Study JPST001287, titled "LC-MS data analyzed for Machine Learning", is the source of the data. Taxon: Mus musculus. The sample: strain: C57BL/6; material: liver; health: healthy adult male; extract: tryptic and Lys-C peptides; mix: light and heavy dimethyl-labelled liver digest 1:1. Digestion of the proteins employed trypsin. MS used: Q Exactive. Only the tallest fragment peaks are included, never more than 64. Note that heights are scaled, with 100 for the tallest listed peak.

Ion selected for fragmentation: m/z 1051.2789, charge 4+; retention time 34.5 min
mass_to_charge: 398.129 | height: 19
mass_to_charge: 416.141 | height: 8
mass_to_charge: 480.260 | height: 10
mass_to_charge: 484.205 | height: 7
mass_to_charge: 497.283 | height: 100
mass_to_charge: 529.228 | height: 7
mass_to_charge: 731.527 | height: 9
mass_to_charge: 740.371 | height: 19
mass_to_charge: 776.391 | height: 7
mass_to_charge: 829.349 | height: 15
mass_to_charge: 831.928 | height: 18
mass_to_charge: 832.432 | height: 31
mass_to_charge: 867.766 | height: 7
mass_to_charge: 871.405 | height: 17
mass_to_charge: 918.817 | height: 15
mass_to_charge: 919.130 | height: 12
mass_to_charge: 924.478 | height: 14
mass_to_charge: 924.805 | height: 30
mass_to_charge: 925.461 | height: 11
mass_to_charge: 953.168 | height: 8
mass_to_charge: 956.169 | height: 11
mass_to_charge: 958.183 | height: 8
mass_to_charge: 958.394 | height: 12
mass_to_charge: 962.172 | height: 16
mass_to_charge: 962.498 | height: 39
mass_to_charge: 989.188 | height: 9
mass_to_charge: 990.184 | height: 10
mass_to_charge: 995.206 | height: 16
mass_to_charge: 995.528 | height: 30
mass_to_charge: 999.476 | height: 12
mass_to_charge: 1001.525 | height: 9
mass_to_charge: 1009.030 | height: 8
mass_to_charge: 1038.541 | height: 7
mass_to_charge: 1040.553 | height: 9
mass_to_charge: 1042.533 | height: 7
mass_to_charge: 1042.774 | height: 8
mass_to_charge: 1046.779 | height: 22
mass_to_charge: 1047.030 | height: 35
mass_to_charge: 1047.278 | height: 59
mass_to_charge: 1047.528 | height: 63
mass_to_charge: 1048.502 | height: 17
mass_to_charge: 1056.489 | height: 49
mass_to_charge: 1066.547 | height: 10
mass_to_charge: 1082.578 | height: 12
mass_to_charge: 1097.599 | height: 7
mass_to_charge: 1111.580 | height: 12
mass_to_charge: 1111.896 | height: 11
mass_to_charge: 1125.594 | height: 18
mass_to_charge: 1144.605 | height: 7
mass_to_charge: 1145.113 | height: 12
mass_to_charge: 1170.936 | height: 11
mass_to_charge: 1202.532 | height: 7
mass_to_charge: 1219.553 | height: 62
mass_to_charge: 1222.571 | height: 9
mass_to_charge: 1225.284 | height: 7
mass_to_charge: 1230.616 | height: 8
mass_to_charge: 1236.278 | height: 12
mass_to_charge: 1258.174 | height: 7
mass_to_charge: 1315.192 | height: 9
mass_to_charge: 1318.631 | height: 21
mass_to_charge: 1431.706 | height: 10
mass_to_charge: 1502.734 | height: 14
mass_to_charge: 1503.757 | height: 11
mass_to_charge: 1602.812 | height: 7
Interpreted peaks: 497.283 (y5), 740.371 (y7 +NE), 871.405 (y8 +M), 999.476 (y9 +Q), 1056.489 (y10 +G), 1219.553 (y11 +Y), 1318.631 (y12 +V), 1431.706 (y13 +L), 1502.734 (y14 +A), 1009.030 (y19^2), 1066.547 (y20^2 +D), 1144.605 (y21^2 +K[+28.0313]), 1258.174 (y23^2 +NL), 1038.541 (y29^3), 1170.936 (y32^3 +HEM), 1225.284 (y33^3 +Y), 416.141 (b4), 529.228 (b5 +L), 829.349 (b7 +YH), 958.394 (b8 +E), 1202.532 (b10 +MI), 867.766 (b23^3), 924.478 (b25^3 +VA), 962.172 (b26^3 +L), 995.206 (b27^3 +V), 480.260 (y5-17), 398.129 (b4-18), 1046.779 (prec-18^4), 1047.030 (prec-17^4), 924.805 (b25^3 isotope), 1047.278 (prec-17^4 isotope), 1047.528 (prec-17^4 2nd isotope), 1145.113 (y21^2 isotope)
Top candidate: EGNDLYHEMIESGVINLK[+28.0313]DATSK[+28.0313]VALVYGQMNEPPGAR 0.90
Calculated monoisotopic mass: 4201.0824 Da | Mass error: +1.0 ppm | Explained intensity: 65% | Bond coverage: 21 of 37 | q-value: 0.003 | From protein: ATP synthase F(1) complex catalytic subunit beta, mitochondrial (Atp5f1b, P56480) | Protein positions: 242-279 | Protein's organism: Mus musculus | Neutral mass: 4201.086 Da